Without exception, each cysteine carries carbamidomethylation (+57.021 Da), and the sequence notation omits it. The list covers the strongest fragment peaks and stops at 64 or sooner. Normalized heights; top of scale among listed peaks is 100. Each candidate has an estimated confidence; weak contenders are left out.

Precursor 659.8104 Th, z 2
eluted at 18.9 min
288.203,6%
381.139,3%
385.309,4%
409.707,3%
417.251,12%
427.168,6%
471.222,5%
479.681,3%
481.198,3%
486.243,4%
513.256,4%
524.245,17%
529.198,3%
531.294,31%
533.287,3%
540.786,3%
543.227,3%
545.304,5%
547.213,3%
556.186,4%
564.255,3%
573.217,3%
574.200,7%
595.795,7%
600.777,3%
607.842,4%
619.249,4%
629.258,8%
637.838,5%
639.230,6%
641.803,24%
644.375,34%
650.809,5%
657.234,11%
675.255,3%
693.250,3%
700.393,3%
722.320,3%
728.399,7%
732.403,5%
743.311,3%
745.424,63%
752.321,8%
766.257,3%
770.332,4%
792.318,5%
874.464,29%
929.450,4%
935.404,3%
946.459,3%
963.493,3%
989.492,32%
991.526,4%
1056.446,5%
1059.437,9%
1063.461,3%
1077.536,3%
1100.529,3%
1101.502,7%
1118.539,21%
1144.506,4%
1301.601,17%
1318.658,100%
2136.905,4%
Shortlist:
  Q[Deamidated]AEDETLNELR - 98%
Chemical formula: C53H87N15O24 | Precursor error: +1.1 ppm | Cleavages seen: 9 of 10 | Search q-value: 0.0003 | Neutral mass: 1317.606 Da | Order taken from the database: Q1-A2
Peak identities: 288.203 (y2), 417.251 (y3), 486.243 (y8-H2O 2+), 531.294 (y4), 556.186 (b5-H2O), 574.200 (b5), 644.375 (y5), 650.809 (p-H2O 2+), 657.234 (b6-H2O), 675.255 (b6), 728.399 (y6-NH3), 745.424 (y6), 770.332 (b7-H2O), 874.464 (y7), 989.492 (y8), 1100.529 (y9-H2O), 1101.502 (y9-NH3), 1118.539 (y9), 1144.506 (b10)

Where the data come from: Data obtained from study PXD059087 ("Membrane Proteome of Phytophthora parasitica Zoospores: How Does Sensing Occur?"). Organism(s): Phytophthora nicotianae. Experimental condition: material: zoospore flagella membrane fraction; time: zoospore stage; medium: V8 liquid medium, then 2% water agar for 7 days, zoospores released in water; extract: membrane-enriched (Mem-PER), SDS-PAGE gel band in-gel tryptic digest. The peptides result from digestion with trypsin. Acquired on timsTOF Pro.